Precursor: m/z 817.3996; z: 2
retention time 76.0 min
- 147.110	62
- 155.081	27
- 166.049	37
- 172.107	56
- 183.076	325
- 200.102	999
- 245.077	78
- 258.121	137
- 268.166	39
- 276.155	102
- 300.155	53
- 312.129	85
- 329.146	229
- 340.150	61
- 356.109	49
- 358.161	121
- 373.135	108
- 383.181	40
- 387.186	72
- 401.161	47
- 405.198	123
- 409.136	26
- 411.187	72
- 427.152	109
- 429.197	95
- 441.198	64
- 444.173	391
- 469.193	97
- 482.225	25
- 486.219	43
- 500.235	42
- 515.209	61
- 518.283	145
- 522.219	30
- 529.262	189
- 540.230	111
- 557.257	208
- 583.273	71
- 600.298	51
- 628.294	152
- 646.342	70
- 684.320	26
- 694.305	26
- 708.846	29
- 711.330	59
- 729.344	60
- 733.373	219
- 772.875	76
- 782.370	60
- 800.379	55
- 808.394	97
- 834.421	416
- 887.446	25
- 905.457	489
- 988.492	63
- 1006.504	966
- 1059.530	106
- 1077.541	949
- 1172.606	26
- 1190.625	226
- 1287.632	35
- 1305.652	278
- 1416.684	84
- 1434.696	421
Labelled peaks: 172.107 = a2 | 183.076 = b2-NH3 | 200.102 = b2 | 245.077 = int ED | 276.155 = y2 | 300.155 = int DLA | 329.146 = b3 | 340.150 = int EDL-H2O | 358.161 = int EDL | 373.135 = int QED | 387.186 = y3-H2O | 405.198 = y3 | 429.197 = int EDLA | 444.173 = b4 | 486.219 = int QEDL | 500.235 = int QLEE | 518.283 = y4 | 529.262 = a5 | 540.230 = b5-NH3 | 557.257 = b5 | 600.298 = a6 | 628.294 = b6 | 646.342 = y5 | 708.846 = y13-H2O^2 | 711.330 = b7-H2O | 729.344 = b7 | 733.373 = y6 | 772.875 = y14-H2O^2 | 782.370 = b8-H2O | 800.379 = b8 | 808.394 = prec-H2O^2 | 834.421 = y7 | 887.446 = y8-H2O | 905.457 = y8 | 988.492 = y9-H2O | 1006.504 = y9 | 1059.530 = y10-H2O | 1077.541 = y10 | 1172.606 = y11-H2O | 1190.625 = y11 | 1287.632 = y12-H2O | 1305.652 = y12 | 1416.684 = y13-H2O | 1434.696 = y13
Peptide call: AQEDLATATSQLEEK
Certainty: near certain, 99%
Modifications: none
Molecular formula: C67H112N18O29
Cleavages seen: 12 of 14
From protein: Tropomyosin (A8D2L1)
Location: 60-74
Organism: Heligmosomoides polygyrus
Precursor neutral mass: 1632.785 Da
Residues whose order the peaks leave open: A1-Q2, E14-K15

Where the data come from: Species: Heligmosomoides polygyrus bakeri. Sample details: material: excretory-secretory products; time: L4 stage (6 days post infection). Proteolysis was carried out with trypsin. Analysis was carried out on LTQ Orbitrap Elite.